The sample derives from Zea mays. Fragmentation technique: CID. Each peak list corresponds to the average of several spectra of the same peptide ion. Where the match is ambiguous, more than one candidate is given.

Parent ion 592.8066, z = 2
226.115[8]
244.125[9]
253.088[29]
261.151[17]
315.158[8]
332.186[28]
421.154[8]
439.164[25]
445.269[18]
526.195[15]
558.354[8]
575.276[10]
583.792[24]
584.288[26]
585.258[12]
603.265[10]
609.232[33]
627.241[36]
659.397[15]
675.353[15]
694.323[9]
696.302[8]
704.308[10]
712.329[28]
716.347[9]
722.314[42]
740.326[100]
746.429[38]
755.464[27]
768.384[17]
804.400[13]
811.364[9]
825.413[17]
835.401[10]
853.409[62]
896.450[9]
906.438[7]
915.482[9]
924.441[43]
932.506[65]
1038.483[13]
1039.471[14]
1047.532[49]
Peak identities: 261.151 is y2, 332.186 is y3, 445.269 is y4, 558.354 is y5, 659.397 is y6, 746.429 is y7, 932.506 is y8, 1047.532 is y9, 253.088 is b2, 439.164 is b3, 526.195 is b4, 627.241 is b5, 740.326 is b6, 853.409 is b7, 924.441 is b8, 1038.483 is b9, 244.125 is y2-17, 315.158 is y3-17, 915.482 is y8-17, 421.154 is b3-18, 609.232 is b5-18, 722.314 is b6-18, 835.401 is b7-18, 906.438 is b8-18, 712.329 is a6, 825.413 is a7, 896.450 is a8, 583.792 is precursor-18(2+), 584.288 is precursor-17(2+), 1039.471 is b9 13C
Proposed peptide: HDWSTLIANK (confidence 99%)
PTMs: none
Calculated monoisotopic mass: 1183.5986 Da
Matched intensity: 84%
Bonds covered: 9 of 9